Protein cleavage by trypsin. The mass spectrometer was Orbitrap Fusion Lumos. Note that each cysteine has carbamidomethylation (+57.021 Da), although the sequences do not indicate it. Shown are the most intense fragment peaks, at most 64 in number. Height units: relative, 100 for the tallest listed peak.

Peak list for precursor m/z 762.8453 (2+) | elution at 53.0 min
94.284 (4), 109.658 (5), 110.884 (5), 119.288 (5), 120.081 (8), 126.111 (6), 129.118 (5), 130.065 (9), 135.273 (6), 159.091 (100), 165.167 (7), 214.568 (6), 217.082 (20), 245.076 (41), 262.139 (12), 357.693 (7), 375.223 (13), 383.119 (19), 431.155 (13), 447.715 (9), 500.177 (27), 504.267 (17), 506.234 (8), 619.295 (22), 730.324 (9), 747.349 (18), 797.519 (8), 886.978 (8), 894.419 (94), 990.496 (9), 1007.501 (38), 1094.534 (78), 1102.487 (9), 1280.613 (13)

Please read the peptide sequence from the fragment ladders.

The precursor is at m/z 762.8453, its charge is 2+, and its neutral mass is 1523.676 Da.

y series, read from the C-terminus, beginning at water plus a proton (19.018):
y2 262.139: +243.121 = a gap consistent with D + K, or R + S
y3 375.223: +113.084 = L/I
y4 504.267: +129.044 = E
y5 619.295: +115.028 = D
y6 747.349: +128.054 = Q
y7 894.419: +147.070 = F
y8 1007.501: +113.082 = L/I
y9 1094.534: +87.033 = S
y10 1280.613: +186.079 = W
Final y -> MH+: 244.07 = a gap consistent with D + E, or M(+15.99) + P

For the b series, read from the N-terminus and start from a proton (1.007):
b2 245.076: +244.069 = a gap consistent with D + E, or M(+15.99) + P
b3 431.155: +186.079 = W

Partial sequence: [gap 244.069]WSLFQDEL[gap 243.121]. L stands for leucine or isoleucine, which have the same mass.

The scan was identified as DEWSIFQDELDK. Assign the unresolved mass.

Gap 244.069 -> DE (244.070)
Gap 243.121 -> DK (243.122)
Whole peptide: calculated 1523.678 Da, measured 1523.676.

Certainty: 99%
Ion assignments:
262.14,y2 +DK
375.22,y3 +L
504.27,y4 +E
619.30,y5 +D
747.35,y6 +Q
894.42,y7 +F
447.72,y7^2
1007.50,y8 +I
1094.53,y9 +S
1280.61,y10 +W
245.08,b2 +DE
431.16,b3 +W
730.32,y6-NH3
500.18,b4-H2O
217.08,a2
120.08,imm(F)
159.09,imm(W)